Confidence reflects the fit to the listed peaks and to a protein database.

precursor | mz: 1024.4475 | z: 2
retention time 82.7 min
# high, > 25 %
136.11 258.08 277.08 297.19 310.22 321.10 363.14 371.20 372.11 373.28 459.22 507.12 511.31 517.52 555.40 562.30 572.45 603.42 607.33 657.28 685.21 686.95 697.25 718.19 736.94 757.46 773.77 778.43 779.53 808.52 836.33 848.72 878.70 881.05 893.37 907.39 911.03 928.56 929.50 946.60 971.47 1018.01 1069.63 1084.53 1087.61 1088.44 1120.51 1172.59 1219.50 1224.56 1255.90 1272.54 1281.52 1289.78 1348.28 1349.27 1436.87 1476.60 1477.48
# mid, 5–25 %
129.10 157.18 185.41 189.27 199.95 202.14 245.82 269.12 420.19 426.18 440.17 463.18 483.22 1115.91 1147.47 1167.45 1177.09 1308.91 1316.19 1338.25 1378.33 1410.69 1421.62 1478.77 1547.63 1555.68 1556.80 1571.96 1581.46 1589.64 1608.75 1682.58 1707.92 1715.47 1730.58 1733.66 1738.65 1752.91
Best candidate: SNQEIQEMC[+57.0215]SAYQNAFK (prob. 0.99)
Chemical formula: C85H130N24O31S2 | Theoretical neutral mass: 2046.8775 Da | Error: +1.4 ppm | Intensity explained: 16% | Cleavages seen: 6 of 16 | Neutral mass: 2046.880 Da | Residues the ladder does not order: S1-N2, Q3-E4, Q6-E7, M8-C9, S10-Y12, Q13-K17
Peaks accounted for: 129.10 = y1-H2O, 136.11 = imm Y, 202.14 = b2, 277.08 = y2-NH3, 459.22 = b4, 607.33 = y5, 928.56 = y8, 1120.51 = b9, 1219.50 = y10, 1476.60 = y12, 1589.64 = y13

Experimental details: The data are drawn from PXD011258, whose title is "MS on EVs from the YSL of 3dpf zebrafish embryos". Organism: Danio rerio. Conditions of this sample: material: extracellular vesicles. Peptides were produced with trypsin as the protease. The peptide ions were fragmented by HCD; the mass spectrometer was LTQ Orbitrap. The fragment scans are low resolution (about ±0.5 m/z).